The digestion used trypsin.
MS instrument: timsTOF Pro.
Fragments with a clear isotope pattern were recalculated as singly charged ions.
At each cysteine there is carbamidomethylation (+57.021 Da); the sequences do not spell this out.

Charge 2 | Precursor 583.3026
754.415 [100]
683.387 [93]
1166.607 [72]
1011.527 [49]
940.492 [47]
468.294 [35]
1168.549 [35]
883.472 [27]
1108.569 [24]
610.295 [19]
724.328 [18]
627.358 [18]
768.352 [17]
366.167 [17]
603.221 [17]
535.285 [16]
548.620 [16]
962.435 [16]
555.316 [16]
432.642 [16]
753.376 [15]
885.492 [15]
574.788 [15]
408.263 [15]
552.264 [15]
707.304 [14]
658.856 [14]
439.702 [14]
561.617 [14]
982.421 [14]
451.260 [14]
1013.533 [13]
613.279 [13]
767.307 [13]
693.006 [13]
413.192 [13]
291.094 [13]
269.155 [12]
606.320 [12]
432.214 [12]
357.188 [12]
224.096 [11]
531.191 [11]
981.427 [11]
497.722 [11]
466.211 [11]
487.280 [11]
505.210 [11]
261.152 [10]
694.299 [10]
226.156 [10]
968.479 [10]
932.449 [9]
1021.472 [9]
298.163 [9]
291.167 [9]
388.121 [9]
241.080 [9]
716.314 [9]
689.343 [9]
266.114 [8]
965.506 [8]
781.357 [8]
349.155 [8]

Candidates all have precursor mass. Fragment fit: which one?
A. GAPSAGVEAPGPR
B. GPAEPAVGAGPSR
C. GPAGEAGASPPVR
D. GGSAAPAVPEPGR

C

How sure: 0.99
Matched peaks: 451.260 = y4-17 | 468.294 = y4 | 555.316 = y5 | 574.788 = precursor-17^2+ | 683.387 = y7 | 754.415 = y8 | 883.472 = y9 | 940.492 = y10 | 1011.527 = y11 | 1108.569 = y12